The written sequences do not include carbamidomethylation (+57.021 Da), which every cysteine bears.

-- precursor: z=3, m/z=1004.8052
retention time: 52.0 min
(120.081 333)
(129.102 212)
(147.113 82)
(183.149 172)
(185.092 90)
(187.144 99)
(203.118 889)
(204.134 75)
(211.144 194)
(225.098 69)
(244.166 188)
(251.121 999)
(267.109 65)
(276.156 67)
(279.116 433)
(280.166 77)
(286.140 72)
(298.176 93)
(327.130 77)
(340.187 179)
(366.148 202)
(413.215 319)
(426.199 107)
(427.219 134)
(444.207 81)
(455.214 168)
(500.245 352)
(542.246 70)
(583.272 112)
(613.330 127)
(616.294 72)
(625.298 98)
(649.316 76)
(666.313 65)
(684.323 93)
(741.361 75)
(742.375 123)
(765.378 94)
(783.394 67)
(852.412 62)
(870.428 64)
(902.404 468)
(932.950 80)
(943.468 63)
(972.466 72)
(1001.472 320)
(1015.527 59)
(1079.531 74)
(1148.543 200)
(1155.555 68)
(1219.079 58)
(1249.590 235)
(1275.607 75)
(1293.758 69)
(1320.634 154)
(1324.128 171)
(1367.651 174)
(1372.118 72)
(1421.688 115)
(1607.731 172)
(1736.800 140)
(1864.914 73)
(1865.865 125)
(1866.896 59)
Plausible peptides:
- FMSPLEDQTVKEGETATFVCELSHEK, probability 0.99
PTMs: only the fixed ones; Monoisotopic mass: 3011.3892 Da; Protein match: Titin (TTN, Q8WZ42); Protein positions: 12503-12528; Species: Homo sapiens; Precursor neutral mass: 3011.394 Da; Residues whose order the peaks leave open: F1-M2, L5-V10, G13-E14, T17-F18
Fragment annotation: 147.113 (y1); 276.156 (y2); 413.215 (y3); 500.245 (y4); 613.330 (y5); 742.375 (y6); 902.404 (y7); 1001.472 (y8); 1249.590 (y10); 625.298 (y10++); 1320.634 (y11); 1421.688 (y12); 1607.731 (y14); 1736.800 (y15); 1275.607 (y22++); 1324.128 (y23++); 1367.651 (y24++); 279.116 (b2); 366.148 (b3); 1148.543 (b10); 129.102 (y1-H2O); 616.294 (y10-H2O++); 251.121 (a2); 183.149 (int PL-CO); 185.092 (int SP); 211.144 (int PL); 225.098 (int SH); 267.109 (int HE); 280.166 (int SPL-H2O); 298.176 (int SPL); 340.187 (int PLE); 427.219 (int SPLE); 444.207 (int DQTV); 455.214 (int PLED); 583.272 (int PLEDQ); 684.323 (int PLEDQT); 120.081 (immonium F)

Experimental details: The sample comes from Homo sapiens. The sample: clinical group: histologically normal; time: fetal; material: heart; extract: basic reversed-phase peptide fractionation; method: basic reversed-phase fractionation, LTQ Orbitrap Elite; fraction: 01. Enzymatic digestion was performed using trypsin. Fragmentation was done with HCD.